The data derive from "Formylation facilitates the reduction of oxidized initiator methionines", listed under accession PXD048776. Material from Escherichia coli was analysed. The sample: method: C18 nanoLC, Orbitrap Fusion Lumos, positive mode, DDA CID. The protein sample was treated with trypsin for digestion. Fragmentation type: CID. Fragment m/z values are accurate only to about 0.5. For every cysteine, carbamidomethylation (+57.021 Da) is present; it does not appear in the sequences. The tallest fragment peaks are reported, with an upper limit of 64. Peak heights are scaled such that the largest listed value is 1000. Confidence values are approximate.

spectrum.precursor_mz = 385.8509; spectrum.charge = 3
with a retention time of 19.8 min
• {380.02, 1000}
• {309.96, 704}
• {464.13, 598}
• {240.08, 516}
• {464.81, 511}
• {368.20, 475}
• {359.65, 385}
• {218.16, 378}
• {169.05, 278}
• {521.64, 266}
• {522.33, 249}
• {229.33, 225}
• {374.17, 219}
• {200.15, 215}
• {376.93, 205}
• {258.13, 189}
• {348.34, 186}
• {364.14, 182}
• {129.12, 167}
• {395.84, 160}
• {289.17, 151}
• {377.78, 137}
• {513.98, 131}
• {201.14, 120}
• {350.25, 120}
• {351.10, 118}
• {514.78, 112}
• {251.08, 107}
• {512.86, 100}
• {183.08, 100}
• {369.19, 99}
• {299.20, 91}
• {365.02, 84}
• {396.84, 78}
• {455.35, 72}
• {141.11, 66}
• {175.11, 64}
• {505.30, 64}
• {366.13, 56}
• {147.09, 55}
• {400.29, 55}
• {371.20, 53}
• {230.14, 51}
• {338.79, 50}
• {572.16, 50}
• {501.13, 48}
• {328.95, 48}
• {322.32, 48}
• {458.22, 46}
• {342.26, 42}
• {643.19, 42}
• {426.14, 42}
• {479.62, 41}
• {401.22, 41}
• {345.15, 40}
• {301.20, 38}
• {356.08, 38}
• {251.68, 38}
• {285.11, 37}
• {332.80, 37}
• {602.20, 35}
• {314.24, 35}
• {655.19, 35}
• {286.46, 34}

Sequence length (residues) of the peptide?
Peptide length = 10 residues.

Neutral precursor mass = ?
In daltons, 1154.531, from (m/z − 1.00728) × 3.

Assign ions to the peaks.
y(1) 147.09; y(3) 364.14; y(4) 501.13; y(4)++ 251.08; y(5) 572.16; y(6) 643.19; y(6)++ 322.32; y(7)++ 395.84; y(8)++ 464.13; y(8)+++ 309.96; y(9)++ 521.64; b(6) 655.19; b(9)++ 505.30; y(1)-H2O 129.12; y(2)-H2O 289.17; y(9)+++ or b(3)-H2O 348.34; parent-H2O+++ 380.02

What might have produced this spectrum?
LDHFAAHGCK 0.99